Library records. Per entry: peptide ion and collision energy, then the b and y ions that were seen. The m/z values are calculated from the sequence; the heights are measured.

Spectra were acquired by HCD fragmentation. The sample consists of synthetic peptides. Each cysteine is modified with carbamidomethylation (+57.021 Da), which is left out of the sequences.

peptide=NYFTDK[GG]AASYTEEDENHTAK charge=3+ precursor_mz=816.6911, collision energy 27
(1085.980,1000) y18++; (1012.446,670) y17++; (278.114,400) b2; (943.412,270) y8; (1072.454,250) y9
(1173.502,250) y10; (425.182,240) b3; (961.922,210) y16++; (904.408,200) y15++; (783.339,180) y14++
(712.302,140) y12++; (814.369,140) y7; (1423.597,120) y12; (1336.565,110) y11; (1494.634,110) y13
(747.821,100) y13++; (319.198,90) y3; (1565.671,90) y14; (587.255,80) y10++; (147.113,60) y1

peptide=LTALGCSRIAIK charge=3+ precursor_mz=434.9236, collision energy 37
(904.503,1000) y8; (147.113,460) y1; (1017.587,230) y9; (509.297,220) y9++; (452.755,200) y8++
(215.139,180) b2; (687.451,160) y6; (847.482,160) y7; (260.197,140) y2; (544.816,80) y10++
(331.234,60) y3; (595.340,50) y11++; (424.245,30) y7++; (600.419,30) y5; (1043.567,30) b10
(1088.625,30) y10; (286.176,20) b3; (444.318,20) y4

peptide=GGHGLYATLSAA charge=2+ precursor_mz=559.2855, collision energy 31
(757.363,1000) b8; (161.092,860) y2; (656.315,650) b7; (870.447,480) b9; (248.124,420) y3
(585.278,340) b6; (957.479,340) b10; (422.215,320) b5; (479.243,310) b10++; (379.185,250) b8++
(435.727,170) b9++; (309.131,100) b4; (252.109,90) b3; (502.264,70) y10++; (361.208,60) y4
(462.256,50) y5; (514.762,30) b11++; (696.356,30) y7

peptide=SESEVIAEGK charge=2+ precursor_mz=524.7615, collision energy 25
(832.441,1000) y8; (217.082,620) b2; (517.298,230) y5; (616.366,180) y6; (204.134,170) y2
(404.214,150) y4; (745.409,130) y7; (333.177,70) y3; (304.114,60) b3; (416.724,50) y8++
(147.113,40) y1; (433.157,40) b4; (716.346,30) b7; (845.389,30) b8; (645.309,20) b6

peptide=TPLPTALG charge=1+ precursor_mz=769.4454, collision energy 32
(458.261,1000) y5; (199.108,330) b2; (312.192,240) b3; (581.329,200) b6; (694.413,120) b7
(409.245,100) b4; (510.292,100) b5; (260.160,80) y3; (571.345,70) y6; (189.123,60) y2
(361.208,30) y4; (668.398,30) y7

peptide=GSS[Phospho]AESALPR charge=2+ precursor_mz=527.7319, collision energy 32
(543.325,1000) y5; (672.367,800) y6; (743.405,480) y7; (272.172,430) y2; (456.293,330) y4
(385.256,220) y3; (175.119,100) y1; (145.061,10) b2

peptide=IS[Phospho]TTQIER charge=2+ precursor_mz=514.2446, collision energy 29
(646.352,1000) y5; (747.400,1000) y6; (914.398,800) y7; (545.304,650) y4; (417.246,600) y3
(175.119,510) y1; (304.162,340) y2; (281.090,290) b2; (323.680,170) y5++

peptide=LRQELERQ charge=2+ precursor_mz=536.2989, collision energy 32
(463.264,1000) b7++; (802.405,920) y6; (769.420,740) b6; (527.294,590) b4; (303.178,400) y2
(545.304,400) y4; (479.757,390) y7++; (674.347,380) y5; (640.378,370) b5; (147.076,270) y1
(270.192,240) b2

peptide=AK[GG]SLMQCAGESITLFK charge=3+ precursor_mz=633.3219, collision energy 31
(894.493,1000) y8; (645.339,450) b5; (708.429,390) y6; (965.530,390) y9; (508.313,260) y4
(773.397,250) b6; (514.298,240) b4; (1125.561,240) y10; (294.181,180) y2; (387.202,150) b6++
(147.113,140) y1; (837.472,140) y7; (314.182,130) b2; (467.218,130) b7++; (407.265,100) y3
(621.397,100) y5; (563.284,80) y10++; (627.313,80) y11++; (323.173,60) b5++; (401.214,60) b3
(933.428,50) b7; (1004.465,40) b8; (1061.487,30) b9

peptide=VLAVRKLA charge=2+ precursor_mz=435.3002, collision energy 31
(657.441,1000) y6; (770.525,310) y7; (385.766,190) y7++; (586.404,180) y5; (213.160,120) b2
(329.224,60) y6++; (667.461,50) b6; (390.776,40) b7++; (487.335,40) y4; (284.197,30) b3
(203.139,20) y2; (293.705,20) y5++; (331.234,20) y3

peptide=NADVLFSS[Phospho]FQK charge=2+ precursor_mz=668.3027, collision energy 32
(186.087,1000) b2; (301.114,650) b3; (936.423,360) y7; (400.183,300) b4; (823.339,280) y6
(1035.491,220) y8; (1150.518,170) y9; (422.240,140) y3; (147.113,130) y1; (676.270,80) y5
(513.267,70) b5; (275.171,60) y2; (589.238,60) y4

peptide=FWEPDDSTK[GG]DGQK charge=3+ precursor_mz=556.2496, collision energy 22
(602.776,1000) y10++; (667.297,820) y11++; (334.155,530) b2; (760.337,270) y12++; (463.198,220) b3
(439.222,100) y7++; (447.220,90) y4; (689.358,90) y5; (332.193,70) y3; (496.736,70) y8++
(147.113,40) y1; (395.706,40) y6++; (345.182,30) y5++; (1204.544,30) y10; (554.249,20) y9++
(675.277,20) b5; (877.437,20) y7; (610.765,10) b9++; (877.336,10) b7; (992.464,10) y8

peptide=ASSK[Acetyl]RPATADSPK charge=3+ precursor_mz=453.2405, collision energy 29
(600.323,1000) y11++; (643.839,800) y12++; (556.807,250) y10++; (244.166,210) y2; (331.198,180) y3
(159.076,140) b2; (471.754,120) y9++; (618.309,90) y6; (517.262,80) y5; (786.399,70) y8
(147.113,40) y1; (446.225,40) y4; (393.703,20) y8++; (572.315,20) b5; (689.346,20) y7
(335.188,10) b6++; (370.706,10) b7++; (841.453,10) b8

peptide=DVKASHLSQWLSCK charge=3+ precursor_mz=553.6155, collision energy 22
(722.872,1000) y12++; (319.666,667) b6++; (376.208,667) b7++; (419.725,667) b8++; (638.326,667) b6
(658.824,667) y11++; (908.429,667) y7; (215.103,333) b2; (394.175,333) y3; (483.754,333) b9++
(507.260,333) y4; (693.339,333) y5